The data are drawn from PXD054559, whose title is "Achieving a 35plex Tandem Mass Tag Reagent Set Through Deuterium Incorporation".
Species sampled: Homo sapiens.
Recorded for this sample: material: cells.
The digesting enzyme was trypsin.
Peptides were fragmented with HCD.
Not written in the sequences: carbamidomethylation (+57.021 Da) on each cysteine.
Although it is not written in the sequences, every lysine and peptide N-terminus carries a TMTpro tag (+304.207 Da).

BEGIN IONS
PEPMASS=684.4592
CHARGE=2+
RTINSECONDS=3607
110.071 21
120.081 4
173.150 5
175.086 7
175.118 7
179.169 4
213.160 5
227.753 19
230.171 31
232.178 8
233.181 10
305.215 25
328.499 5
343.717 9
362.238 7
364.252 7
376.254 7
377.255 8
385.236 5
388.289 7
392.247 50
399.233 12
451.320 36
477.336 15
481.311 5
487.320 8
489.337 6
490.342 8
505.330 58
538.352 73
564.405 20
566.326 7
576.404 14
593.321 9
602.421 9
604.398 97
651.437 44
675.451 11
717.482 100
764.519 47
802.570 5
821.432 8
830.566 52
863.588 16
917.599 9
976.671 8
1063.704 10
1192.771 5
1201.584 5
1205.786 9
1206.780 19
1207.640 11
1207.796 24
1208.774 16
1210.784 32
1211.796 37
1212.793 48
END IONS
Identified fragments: int LV 213.160, cleaved tag 305.215, a1+ 364.252, b1+ 392.247, y1+ 451.320, a2+ 477.336, b2-H2O+ 487.320, b2+ 505.330, y2+ 538.352, a3+ 576.404, b3+ 604.398, y3+ 651.437, prec-H2O++ 675.451, b4+ 717.482, y4+ 764.519, a5+ 802.570, b5+ 830.566, y5+ 863.588, b6+ 917.599, y6+ 976.671
Peptide candidates: {"SLVLISK": "medium", "SLVIISK": "very low", "SLVILSK": "very low"}
Measured neutral mass: 1366.904 Da